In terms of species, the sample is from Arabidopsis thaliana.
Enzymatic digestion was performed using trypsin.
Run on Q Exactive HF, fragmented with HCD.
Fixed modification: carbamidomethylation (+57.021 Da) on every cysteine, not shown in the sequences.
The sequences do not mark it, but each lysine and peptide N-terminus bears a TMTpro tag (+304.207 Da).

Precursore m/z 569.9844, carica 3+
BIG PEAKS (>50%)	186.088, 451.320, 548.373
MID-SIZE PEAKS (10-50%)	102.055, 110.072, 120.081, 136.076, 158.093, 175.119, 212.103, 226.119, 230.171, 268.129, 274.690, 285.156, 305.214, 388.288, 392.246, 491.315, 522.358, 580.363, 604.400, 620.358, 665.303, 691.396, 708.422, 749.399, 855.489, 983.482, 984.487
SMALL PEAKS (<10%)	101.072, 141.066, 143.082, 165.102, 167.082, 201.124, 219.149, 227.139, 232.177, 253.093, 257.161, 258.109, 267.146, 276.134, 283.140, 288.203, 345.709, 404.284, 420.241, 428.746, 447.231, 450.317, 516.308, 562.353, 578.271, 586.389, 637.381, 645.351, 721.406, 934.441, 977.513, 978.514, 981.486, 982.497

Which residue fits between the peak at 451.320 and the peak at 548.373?
That is a gap of 97.053, so it matches proline (P) (residue mass 97.053).

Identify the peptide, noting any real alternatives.
SVEEPNAEPK
Confidence in the match: 98%

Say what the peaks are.
451.32,y(1)
548.37,y(2)
749.40,b(4)
305.21,whole tag
491.32,b(2)
620.36,b(3)
102.06,E immonium
392.25,b(1)
274.69,y(2)(2+)
283.14,int(PNA)
721.41,a(4)

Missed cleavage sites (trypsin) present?
None.